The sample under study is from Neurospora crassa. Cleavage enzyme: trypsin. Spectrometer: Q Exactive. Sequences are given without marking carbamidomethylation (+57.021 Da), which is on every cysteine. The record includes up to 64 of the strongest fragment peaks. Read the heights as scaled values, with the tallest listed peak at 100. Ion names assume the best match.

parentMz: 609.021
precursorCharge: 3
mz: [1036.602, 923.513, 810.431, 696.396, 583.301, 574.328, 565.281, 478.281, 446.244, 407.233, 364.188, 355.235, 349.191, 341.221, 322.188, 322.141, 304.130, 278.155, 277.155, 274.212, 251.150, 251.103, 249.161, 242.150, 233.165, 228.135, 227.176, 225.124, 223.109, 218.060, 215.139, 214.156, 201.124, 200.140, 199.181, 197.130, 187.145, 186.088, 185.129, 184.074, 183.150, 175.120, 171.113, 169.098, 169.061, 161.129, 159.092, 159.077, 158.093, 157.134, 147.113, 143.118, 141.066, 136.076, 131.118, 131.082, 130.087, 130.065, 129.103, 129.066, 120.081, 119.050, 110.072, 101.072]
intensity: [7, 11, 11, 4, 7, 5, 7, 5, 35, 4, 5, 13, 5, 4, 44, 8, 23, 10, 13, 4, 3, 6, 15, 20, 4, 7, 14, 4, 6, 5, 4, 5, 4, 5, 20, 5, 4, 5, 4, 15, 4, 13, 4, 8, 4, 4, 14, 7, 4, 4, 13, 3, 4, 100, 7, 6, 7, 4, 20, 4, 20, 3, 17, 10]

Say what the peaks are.
y1 (147.113), y2 (278.155), y3 (349.191), y4 (446.244), y5 (583.301), y7 (810.431), y8 (923.513), y9 (1036.602), b2 (159.077), b3 (322.141), y1-18 (129.103), y1-17 (130.087), b2-18 (141.066), b3-18 (304.130), a2 (131.082), internal PA (169.098), internal LL-28 (199.181), internal LN-28 (200.140), internal LQ-28 (214.156), internal SY-28 (223.109), internal LL (227.176), internal LN (228.135), internal LQ (242.150), internal YL-28 (249.161), internal SY (251.103), internal IH (251.150), internal YL (277.155), internal LLN (341.221), internal LLQ (355.235), internal SYL (364.188), internal LNIH (478.281), Q immonium (101.072), H immonium (110.072), Y immonium (136.076)

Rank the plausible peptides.
ASYLLLQLLNIHPAMK
Confidence: 99%

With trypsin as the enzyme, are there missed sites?
Zero.

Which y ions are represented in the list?
y1, y2, y3, y4, y5, y7, y8 and y9.

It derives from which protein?
CCAAT-box-binding transcription factor (NCU09894, Q7S205), residues 509 to 524.